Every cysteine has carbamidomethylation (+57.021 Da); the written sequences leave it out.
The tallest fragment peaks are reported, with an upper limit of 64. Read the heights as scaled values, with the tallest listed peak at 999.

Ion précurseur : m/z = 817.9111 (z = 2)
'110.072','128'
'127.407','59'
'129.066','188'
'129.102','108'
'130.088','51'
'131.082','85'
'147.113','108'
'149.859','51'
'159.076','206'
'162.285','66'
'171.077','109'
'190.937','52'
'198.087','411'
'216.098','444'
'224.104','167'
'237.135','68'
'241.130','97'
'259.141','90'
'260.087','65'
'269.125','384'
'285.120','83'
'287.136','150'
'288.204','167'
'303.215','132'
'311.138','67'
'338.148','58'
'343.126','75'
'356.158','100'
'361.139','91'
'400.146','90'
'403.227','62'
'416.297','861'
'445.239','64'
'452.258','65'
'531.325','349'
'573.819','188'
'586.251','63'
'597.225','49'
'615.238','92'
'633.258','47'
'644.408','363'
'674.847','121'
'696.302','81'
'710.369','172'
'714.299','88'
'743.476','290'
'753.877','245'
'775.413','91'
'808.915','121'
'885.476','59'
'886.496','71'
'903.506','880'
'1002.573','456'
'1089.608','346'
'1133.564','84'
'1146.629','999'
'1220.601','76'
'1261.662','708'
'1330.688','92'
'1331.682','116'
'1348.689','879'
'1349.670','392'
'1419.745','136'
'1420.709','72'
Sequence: GASASDGSVCVLDLRK
Probability: 99%
Mods: only the fixed ones
Calculated monoisotopic mass: 1633.8094 Da
Error: -1.1 ppm
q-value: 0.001
Specificity: one end was not made by the enzyme
Stretches of unproven order: G1-A2
Annotated peaks: y1+ = 147.113 | y2+ = 303.215 | y3+ = 416.297 | y4+ = 531.325 | y5+ = 644.408 | y6+ = 743.476 | y7+ = 903.506 | y8+ = 1002.573 | y9+ = 1089.608 | y10+ = 1146.629 | y10++ = 573.819 | y11+ = 1261.662 | y12+ = 1348.689 | y12++ = 674.847 | y13+ = 1419.745 | y13++ = 710.369 | y14++ = 753.877 | b2+ = 129.066 | b3+ = 216.098 | b4+ = 287.136 | b8+ = 633.258 | y1-H2O+ = 129.102 | y1-NH3+ = 130.088 | y12-H2O+ = 1330.688 | y12-NH3+ = 1331.682 | b3-H2O+ = 198.087 | b4-H2O+ = 269.125 | b5-H2O+ = 356.158 | b8-H2O+ = 615.238 | b9-H2O+ = 714.299 | a4+ = 259.141 | p-H2O++ = 808.915 | internal AS-CO = 131.082 | internal AS = 159.076 | internal SDG = 260.087

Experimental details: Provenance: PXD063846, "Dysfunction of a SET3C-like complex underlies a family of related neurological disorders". Source species: Mus musculus. Sample conditions: strain: Flp-In T-REx 293; material: cells; genotype: TBLR1 knockout; treatment: bait: wild-type TBLR1-mCherry. Digestion enzyme: trypsin. The fragments were produced by HCD.